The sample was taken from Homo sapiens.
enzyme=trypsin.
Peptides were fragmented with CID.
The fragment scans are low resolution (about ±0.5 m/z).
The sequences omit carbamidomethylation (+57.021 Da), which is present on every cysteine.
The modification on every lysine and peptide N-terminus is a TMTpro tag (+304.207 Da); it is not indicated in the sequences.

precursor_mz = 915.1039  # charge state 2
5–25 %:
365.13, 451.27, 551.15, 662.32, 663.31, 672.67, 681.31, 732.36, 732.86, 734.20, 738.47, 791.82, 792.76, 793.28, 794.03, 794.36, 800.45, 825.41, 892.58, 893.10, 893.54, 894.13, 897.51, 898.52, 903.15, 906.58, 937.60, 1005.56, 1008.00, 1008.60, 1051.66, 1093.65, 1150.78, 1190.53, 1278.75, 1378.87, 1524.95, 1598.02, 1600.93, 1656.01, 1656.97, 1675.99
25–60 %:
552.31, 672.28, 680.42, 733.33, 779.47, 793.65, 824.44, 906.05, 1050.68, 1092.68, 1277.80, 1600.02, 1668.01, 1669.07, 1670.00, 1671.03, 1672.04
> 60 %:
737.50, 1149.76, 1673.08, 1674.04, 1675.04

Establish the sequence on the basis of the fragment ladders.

For precursor m/z 915.1039 and charge 2+: neutral mass 1828.193 Da.

y series, read from the C-terminus, starting from water plus a proton (19.018):
y1 451.27: +432.25 = K(+304.21)
y2 552.31: +101.04 = T
y3 680.42: +128.11 = Q
y4 779.47: +99.05 = V
y5 892.58: +113.11 = L/I
y6 1005.56: +112.98 = L/I
y7 1092.68: +87.12 = S
Last y ion to whole peptide (MH+): 736.52 = K(+304.21) with the terminal +304.21

b series from the N-terminal end, starting value H+ (1.007):
b1 737.50: +736.49 = K(+304.21) with the terminal +304.21
b2 824.44: +86.94 = S
b3 937.60: +113.16 = L/I
b4 1050.68: +113.08 = L/I
b5 1149.76: +99.08 = V
b6 1277.80: +128.04 = Q
b7 1378.87: +101.07 = T
Subtracting water and the last b ion from MH+: 432.32 = K(+304.21)

Peptide match KSLLVQTK; calc. mass 1828.197 Da. The masses do not tell L from I, so that choice is not read from the ladders.

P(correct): 99%
Peak identities:
1149.76 → b5
737.50 → b1
1050.68 → b4
1092.68 → y7
680.42 → y3
779.47 → y4
552.31 → y2
1277.80 → b6
906.05 → precursor-H2O^2
824.44 → b2
892.58 → y5
451.27 → y1
1378.87 → b7
663.31 → y3-NH3
937.60 → b3
1150.78 → b5 13C
1278.75 → b6 13C
1093.65 → y7 13C
1051.66 → b4 13C
738.47 → b1 13C
662.32 → y3-H2O
681.31 → y3 13C
1005.56 → y6
825.41 → b2 13C